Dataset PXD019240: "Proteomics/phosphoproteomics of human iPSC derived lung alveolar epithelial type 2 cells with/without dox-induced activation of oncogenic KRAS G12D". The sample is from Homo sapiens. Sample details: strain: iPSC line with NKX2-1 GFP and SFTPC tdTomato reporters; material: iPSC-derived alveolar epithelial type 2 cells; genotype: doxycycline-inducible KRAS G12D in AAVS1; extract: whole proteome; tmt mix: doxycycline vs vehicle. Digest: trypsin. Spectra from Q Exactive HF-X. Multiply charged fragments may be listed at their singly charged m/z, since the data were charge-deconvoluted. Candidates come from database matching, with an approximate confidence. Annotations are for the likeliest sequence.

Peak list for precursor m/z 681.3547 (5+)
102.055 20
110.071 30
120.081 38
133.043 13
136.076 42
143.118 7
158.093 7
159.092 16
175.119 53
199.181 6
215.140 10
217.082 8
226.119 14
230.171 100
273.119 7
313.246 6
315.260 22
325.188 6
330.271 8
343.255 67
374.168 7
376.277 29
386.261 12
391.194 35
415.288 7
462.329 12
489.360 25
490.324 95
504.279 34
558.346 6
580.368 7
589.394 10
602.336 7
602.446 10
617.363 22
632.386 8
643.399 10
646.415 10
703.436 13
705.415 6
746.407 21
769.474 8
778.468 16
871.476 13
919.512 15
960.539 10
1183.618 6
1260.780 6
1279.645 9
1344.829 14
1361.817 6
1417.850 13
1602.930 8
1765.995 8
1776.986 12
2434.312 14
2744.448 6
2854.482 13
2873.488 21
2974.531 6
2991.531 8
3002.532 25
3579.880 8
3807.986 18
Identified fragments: 102.055 -> Imm-E, 133.043 -> Imm-C(cam), 136.076 -> Imm-Y, 230.171 -> whole tag, 273.119 -> int(NTG), 315.260 -> a1, 325.188 -> int(PQV), 343.255 -> b1, 376.277 -> y1, 489.360 -> y2, 602.446 -> y3, 705.415 -> y11-NH3++, 871.476 -> b7, 1183.618 -> b10, 1279.645 -> b12-H2O
Proposed peptide: [TMT6plex]-LLEGDGGPNTGGMGAYC[Carbamidomethyl]PAPQVSNDLLLK[TMT6plex]
Match confidence: possible
Other contenders: none in contention
Precursor neutral mass: 3401.737 Da